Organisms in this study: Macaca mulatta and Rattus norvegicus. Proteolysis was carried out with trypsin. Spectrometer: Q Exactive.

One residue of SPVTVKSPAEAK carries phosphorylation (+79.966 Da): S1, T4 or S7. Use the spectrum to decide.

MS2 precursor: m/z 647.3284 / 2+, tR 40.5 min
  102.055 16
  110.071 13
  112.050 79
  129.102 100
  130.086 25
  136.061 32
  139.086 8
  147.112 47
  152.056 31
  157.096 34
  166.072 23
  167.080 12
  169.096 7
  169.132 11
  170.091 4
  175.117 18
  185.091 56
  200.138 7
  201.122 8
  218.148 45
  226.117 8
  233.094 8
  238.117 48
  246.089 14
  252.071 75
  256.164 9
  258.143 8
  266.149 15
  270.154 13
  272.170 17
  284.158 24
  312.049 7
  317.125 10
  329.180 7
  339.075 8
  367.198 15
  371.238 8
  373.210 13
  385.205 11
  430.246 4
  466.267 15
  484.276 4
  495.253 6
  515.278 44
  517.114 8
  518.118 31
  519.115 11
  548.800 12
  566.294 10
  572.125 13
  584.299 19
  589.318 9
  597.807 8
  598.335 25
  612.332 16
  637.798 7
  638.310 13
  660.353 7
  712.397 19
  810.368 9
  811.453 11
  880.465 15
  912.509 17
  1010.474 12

S7 carries the modification: SPVTVKS(+79.97)PAEAK. The observation of b_4 at 385.205, b_5 at 484.276 and y_7 at 810.368 is consistent with S7 and inconsistent with T4. The signal assigned to b_2 at 185.091, b_3 at 284.158 and b_4 at 385.205 is compatible with S7 and not with S1.

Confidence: 99%
Peak identities: y_1-H2O = 129.10, b_2 = 185.09, y_1 = 147.11, y_2 = 218.15, y_5 = 515.28, a_2 = 157.10, p-H3PO4++ = 598.34, y_1-NH3 = 130.09, b_3 = 284.16, y_6-H3PO4 = 584.30, y_7-H3PO4 = 712.40, y_9-H3PO4 = 912.51, Imm-E = 102.06, b_4-H2O = 367.20, b_5-H2O = 466.27, b_3-H2O = 266.15, p-H2O++ = 638.31, b_2-H2O = 167.08, b_4 = 385.21, y_8-H3PO4 = 811.45, y_7 = 810.37, a_3 = 256.16, y_2-NH3 = 201.12, y_3-H2O = 329.18, y_2-H2O = 200.14, b_5 = 484.28